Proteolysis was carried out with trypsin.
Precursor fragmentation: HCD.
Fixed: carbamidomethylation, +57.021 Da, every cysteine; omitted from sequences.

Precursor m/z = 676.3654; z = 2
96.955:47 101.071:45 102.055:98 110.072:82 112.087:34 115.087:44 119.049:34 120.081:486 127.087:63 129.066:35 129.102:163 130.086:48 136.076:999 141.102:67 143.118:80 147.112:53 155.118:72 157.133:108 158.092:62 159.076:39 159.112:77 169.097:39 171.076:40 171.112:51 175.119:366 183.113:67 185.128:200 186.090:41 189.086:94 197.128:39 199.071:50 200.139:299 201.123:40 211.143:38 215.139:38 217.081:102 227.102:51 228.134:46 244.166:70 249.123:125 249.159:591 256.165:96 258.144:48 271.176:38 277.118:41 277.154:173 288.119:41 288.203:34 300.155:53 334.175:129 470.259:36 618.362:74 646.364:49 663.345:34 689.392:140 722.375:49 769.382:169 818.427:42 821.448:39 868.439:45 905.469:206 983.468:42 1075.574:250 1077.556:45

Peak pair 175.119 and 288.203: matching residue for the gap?
A gap of 113.084 fits leucine or isoleucine (L/I), residue mass 113.084.

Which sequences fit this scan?
YIGLSEASAATIR
Conf.: 99%

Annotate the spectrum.
- 136.076: immonium Y
- 249.159: a2
- 175.119: y1
- 1075.574: y11
- 905.469: y9
- 277.154: b2
- 689.392: y7
- 334.175: b3
- 217.081: internal SE
- 102.055: immonium E
- 189.086: internal SE-CO
- 143.118: internal IG-CO
- 618.362: y6
- 183.113: internal LS-H2O
- 158.092: y1-NH3
- 171.112: internal IG
- 199.071: internal SE-H2O
- 258.144: internal GLS
- 288.119: internal SEA
- 201.123: internal LS
- 197.128: internal TI-H2O
- 159.076: internal AS
- 271.176: y2-NH3
- 215.139: internal TI
- 112.087: immonium R-NH3
- 288.203: y2

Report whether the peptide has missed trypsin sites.
No missed sites.

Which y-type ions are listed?
y1, y2, y6, y7, y9 and y11.

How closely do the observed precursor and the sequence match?
theoretical_mz=676.3644; error=+1.4 ppm.